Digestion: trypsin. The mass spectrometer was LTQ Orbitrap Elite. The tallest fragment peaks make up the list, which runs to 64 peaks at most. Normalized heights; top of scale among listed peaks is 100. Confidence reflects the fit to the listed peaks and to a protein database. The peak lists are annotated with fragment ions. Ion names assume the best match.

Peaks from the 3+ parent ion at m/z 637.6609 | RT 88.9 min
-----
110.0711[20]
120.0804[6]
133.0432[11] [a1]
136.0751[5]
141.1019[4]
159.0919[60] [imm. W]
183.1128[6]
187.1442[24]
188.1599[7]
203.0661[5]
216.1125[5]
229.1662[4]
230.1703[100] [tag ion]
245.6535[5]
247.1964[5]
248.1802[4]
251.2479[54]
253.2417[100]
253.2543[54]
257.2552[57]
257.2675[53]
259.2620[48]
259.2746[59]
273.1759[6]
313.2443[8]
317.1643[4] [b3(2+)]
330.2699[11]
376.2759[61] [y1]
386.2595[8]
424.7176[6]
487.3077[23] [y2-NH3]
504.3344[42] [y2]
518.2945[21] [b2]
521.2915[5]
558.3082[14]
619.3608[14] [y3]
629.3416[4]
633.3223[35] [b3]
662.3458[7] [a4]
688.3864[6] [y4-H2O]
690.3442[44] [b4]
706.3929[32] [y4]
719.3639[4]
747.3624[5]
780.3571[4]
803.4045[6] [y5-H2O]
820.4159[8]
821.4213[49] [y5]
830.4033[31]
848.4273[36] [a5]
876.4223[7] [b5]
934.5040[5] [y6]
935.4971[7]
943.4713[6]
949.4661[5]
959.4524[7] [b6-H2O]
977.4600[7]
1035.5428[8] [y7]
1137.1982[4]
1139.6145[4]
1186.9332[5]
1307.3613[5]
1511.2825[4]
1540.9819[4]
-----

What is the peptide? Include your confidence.
C[+57.0215]K[+229.1629]DGWTLDSDQK[+229.1629]
Assignment confidence: 99%

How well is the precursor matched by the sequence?
The theoretical m/z is 637.6609, which gives an error of 0.0 ppm.

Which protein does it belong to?
Low-density lipoprotein receptor-related protein 4 (MGAL_10B090227, A0A8B6H8C3), residues 830 to 841.

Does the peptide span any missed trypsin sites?
Cleavage did not occur after K2; the total is 1.

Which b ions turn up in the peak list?
b2, b3, b4 and b5.